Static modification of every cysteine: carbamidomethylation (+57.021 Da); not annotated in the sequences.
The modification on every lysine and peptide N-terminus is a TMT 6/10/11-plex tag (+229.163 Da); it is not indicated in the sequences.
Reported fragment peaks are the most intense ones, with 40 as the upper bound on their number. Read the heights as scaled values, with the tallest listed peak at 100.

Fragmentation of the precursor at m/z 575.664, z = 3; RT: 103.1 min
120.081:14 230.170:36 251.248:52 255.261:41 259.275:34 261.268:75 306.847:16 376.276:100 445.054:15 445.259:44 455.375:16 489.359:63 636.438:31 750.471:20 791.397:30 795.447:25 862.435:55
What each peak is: [(376.276, "y1+ +K"), (489.359, "y2+ +I"), (636.438, "y3+ +F"), (750.471, "y4+ +N"), (445.259, "b3+ +SGA"), (791.397, "b6+ +MSQ"), (862.435, "b7+ +A"), (120.081, "immonium F"), (230.170, "whole tag")]
Possible sequences: {"SGAMSQALNFIK": "confident, 99%"}
Molecular formula: C71[13C]8H131N17[15N]2O21S
Cleavages seen: 7 of 11
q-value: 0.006
From protein: Villin-1 (Vil1, Q62468)

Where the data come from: Source species: Mus musculus. Conditions of this sample: material: small intestinal organoids. Enzyme: trypsin. The data come from Orbitrap Exploris 480.